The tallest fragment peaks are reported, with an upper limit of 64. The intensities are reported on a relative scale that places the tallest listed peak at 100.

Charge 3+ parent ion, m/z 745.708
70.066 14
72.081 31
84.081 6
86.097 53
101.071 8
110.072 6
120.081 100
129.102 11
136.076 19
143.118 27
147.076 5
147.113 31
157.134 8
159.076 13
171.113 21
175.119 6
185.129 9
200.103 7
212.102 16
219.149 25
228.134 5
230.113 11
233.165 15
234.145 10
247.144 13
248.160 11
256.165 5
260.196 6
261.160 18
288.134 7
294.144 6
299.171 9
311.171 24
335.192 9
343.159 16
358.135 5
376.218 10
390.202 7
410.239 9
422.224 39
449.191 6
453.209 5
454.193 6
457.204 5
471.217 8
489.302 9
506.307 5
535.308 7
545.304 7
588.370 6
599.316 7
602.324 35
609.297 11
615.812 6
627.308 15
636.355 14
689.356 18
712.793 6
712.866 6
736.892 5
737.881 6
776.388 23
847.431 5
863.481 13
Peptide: ALAIHPTEYSFASASSGGNNIK, very strong, 99%
PTMs: none | Formula: C98H151N27O33 | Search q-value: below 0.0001 | Measured neutral mass: 2234.102 Da | Residues whose order the peaks leave open: A1-L2, I4-H5, P6-F11, A12-S13, G18-N20
What each peak is:
imm P 70.066
imm K-NH3 84.081
imm L/I 86.097
imm H 110.072
imm F 120.081
y1-H2O+ 129.102
imm Y 136.076
y1+ 147.113
a2+ 157.134
b2+ 185.129
internal ASA-H2O 212.102
internal ASA 230.113
b3+ 256.165
y2+ 260.196
b5+ 506.307
y5+ 545.304
y6+ 602.324
b11++ 615.812
y7+ 689.356
y8+ 776.388
y9+ 847.431

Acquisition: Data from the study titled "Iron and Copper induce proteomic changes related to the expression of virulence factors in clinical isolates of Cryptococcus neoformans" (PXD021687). Taxon: Cryptococcus neoformans VNI. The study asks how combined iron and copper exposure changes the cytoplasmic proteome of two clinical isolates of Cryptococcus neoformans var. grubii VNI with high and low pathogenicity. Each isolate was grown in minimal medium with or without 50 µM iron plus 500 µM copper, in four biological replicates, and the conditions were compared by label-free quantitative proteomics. The sample: strain: clinical isolate 2807 (VNI); material: cytoplasmic protein extract of yeast cells; medium: minimal medium. Protease for the digest: trypsin. Tandem mass spectra were obtained on Q Exactive HF.